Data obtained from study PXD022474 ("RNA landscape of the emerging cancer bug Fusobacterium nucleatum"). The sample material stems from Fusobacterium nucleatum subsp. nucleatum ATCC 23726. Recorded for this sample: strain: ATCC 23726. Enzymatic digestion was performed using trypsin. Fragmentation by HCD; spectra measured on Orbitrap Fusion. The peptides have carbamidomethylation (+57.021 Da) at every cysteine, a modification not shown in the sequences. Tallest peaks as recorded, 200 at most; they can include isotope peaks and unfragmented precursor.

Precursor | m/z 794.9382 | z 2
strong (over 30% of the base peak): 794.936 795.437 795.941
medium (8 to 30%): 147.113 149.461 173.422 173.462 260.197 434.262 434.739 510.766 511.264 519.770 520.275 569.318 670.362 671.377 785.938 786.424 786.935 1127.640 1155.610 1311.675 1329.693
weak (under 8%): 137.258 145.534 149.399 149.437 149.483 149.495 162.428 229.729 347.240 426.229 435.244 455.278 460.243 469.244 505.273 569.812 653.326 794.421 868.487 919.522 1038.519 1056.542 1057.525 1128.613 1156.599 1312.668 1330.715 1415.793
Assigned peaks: 147.113 -> y1, 260.197 -> y2, 434.262 -> y4, 919.522 -> y9, 455.278 -> b4, 670.362 -> b6, 434.739 -> b8²⁺, 1056.542 -> b10, 1155.610 -> b11, 1329.693 -> b13, 653.326 -> b6-NH3, 426.229 -> b8-NH3²⁺, 469.244 -> b9-H2O²⁺, 1038.519 -> b10-H2O, 519.770 -> b10-H2O²⁺, 1311.675 -> b13-H2O, 785.938 -> precursor-H2O²⁺, 786.424 -> precursor-NH3²⁺, 794.936 -> precursor²⁺, 435.244 -> b8²⁺ iso1, 520.275 -> b10-H2O²⁺ iso1, 795.437 -> precursor²⁺ iso1, 795.941 -> precursor²⁺ iso2, 1312.668 -> b13-H2O iso1
Candidate sequences:
- RQAVTNPTSTVSSIK (prob. 0.98)
Precursor mass error: +2.4 ppm
Share of listed intensity explained: 68%
Protein: Chaperone protein DnaK (dnaK, Q8RH05)
Location: 56-70
Measured neutral mass: 1587.862 Da